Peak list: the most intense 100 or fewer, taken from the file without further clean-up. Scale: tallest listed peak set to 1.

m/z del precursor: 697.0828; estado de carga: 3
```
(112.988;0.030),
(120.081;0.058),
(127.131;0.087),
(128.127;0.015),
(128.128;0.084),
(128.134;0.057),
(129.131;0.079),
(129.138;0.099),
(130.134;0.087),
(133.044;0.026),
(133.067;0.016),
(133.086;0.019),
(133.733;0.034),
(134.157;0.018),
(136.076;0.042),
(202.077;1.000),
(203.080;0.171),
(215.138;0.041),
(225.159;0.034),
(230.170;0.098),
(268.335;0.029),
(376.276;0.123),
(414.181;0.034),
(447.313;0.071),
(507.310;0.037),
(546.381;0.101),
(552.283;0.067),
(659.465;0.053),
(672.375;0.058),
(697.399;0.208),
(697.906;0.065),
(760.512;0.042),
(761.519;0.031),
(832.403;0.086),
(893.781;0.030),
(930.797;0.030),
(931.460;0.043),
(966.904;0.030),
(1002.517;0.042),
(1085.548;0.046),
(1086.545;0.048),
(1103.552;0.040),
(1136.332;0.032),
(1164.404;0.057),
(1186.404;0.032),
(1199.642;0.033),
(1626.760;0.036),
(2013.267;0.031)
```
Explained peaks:
127.131 → tag reporter
128.127 → tag reporter
128.128 → tag reporter
128.134 → tag reporter
129.131 → tag reporter
129.138 → tag reporter
130.134 → tag reporter
133.044 → imm. C(cam)
230.170 → whole tag
376.276 → y1
447.313 → y2
546.381 → y3
659.465 → y4
672.375 → b4
760.512 → y5
761.519 → y5 iso1
832.403 → b5
931.460 → b6
1002.517 → b7
1085.548 → b8-H2O
1086.545 → b8-H2O iso1
1103.552 → b8
Candidates:
- [TMT6plex]-DEVVC[Carbamidomethyl]VATILTLVAK[TMT6plex] | confident, 99%
PTMs: a TMT 6/10/11-plex tag on the N-terminus, carbamidomethylation on C5 and a TMT 6/10/11-plex tag on K15
Calculated monoisotopic mass: 2088.2270 Da
Cleavages seen: 10 of 14
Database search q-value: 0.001
Precursor neutral mass: 2088.227 Da
Order taken from the database: D1-V4

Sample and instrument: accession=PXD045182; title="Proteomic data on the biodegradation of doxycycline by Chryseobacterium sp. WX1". The sample was prepared from Chryseobacterium sp. P567. Recorded for this sample: strain: WX1; material: cells; time: 24 h; medium: doxycycline degradation medium. Protein digestion was performed with trypsin. Which instrument and fragmentation? Orbitrap Exploris 480 and HCD.